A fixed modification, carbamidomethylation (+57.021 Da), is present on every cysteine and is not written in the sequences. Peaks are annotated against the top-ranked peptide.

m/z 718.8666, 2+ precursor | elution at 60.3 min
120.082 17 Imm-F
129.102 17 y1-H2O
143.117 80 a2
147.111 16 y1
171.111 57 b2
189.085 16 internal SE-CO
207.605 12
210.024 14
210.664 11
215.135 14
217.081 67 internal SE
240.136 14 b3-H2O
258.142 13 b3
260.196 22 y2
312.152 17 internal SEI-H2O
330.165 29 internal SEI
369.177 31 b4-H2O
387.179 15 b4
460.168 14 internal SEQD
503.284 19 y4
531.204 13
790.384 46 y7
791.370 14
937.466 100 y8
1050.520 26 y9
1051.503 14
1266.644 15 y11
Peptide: AVSEIFASEQDIK (0.99)
Modifications: none; Chemical formula: C63H101N15O23; Matched intensity: 87%; Protein match: UDP-glucose 4-epimerase (cap4J, A0A0H2UNF8); Protein positions: 245-257; Precursor neutral mass: 1435.719 Da; Order taken from the database: A1-V2, A7-E9, Q10-D11

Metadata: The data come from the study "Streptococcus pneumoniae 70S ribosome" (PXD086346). The sample was taken from Streptococcus pneumoniae TIGR4. Conditions of this sample: strain: TIGR4; material: purified 70S ribosome; extract: in-gel trypsin digest, three gel slices. The sample was digested using trypsin. Spectra were acquired on Q Exactive HF.